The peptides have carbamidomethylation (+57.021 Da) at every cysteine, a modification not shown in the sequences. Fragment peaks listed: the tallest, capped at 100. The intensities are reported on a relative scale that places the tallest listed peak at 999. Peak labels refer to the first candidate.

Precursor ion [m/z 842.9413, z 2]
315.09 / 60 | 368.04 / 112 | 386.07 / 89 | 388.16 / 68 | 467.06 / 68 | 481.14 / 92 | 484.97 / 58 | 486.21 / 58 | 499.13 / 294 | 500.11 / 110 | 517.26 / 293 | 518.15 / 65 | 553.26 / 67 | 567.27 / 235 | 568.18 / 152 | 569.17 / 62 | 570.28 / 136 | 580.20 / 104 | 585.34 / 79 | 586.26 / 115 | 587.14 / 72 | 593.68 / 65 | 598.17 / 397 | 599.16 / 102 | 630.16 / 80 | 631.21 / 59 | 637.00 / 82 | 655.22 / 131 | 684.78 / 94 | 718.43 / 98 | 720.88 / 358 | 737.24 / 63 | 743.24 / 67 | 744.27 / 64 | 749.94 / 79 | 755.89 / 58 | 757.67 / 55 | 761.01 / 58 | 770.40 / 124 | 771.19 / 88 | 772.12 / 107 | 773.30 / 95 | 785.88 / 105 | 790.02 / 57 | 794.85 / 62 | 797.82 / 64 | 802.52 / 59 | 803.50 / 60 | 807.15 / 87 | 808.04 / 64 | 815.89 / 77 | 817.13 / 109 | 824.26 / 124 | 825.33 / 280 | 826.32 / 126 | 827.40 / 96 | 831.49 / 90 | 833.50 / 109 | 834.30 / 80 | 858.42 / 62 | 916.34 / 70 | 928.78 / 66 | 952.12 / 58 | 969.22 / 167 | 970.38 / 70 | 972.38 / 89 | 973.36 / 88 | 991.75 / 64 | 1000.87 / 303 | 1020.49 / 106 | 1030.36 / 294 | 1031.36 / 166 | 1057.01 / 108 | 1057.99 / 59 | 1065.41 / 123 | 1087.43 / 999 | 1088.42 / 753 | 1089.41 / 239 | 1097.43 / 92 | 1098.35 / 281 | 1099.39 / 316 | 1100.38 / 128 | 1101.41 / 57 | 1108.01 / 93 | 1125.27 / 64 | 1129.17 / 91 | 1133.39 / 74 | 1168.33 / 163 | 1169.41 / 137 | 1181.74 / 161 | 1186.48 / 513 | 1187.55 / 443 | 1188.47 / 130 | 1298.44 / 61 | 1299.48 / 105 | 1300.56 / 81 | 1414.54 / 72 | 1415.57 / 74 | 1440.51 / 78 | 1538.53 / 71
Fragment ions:
b5-H2O: 368.04
b5: 386.07
y3: 388.16
b6-H2O: 481.14
b6: 499.13
y4: 517.26
y4 isotope: 518.15
a7: 570.28
b7-H2O: 580.20
y11 2+: 593.68
b7: 598.17
b7 isotope: 599.16
y5: 630.16
b8: 655.22
y7: 858.42
y8: 973.36
y9: 1030.36
y9 isotope: 1031.36
y10: 1087.43
y10 isotope: 1088.42
b13: 1168.33
b13 isotope: 1169.41
y11: 1186.48
y11 isotope: 1187.55
y12: 1299.48
y12 isotope: 1300.56
y13: 1414.54
y13 isotope: 1415.57
b16: 1538.53
Best candidate: AAGADIVGGDDLIEQIK (99%)
Calculated monoisotopic mass: 1683.8679 Da | Error: +0.1 ppm | Share of listed intensity explained: 45% | Backbone bonds with an ion: 11 of 16

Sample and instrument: Digestion protease: trypsin. Fragmentation used: CID. Fragment masses are of low resolution, good to about 0.5 m/z.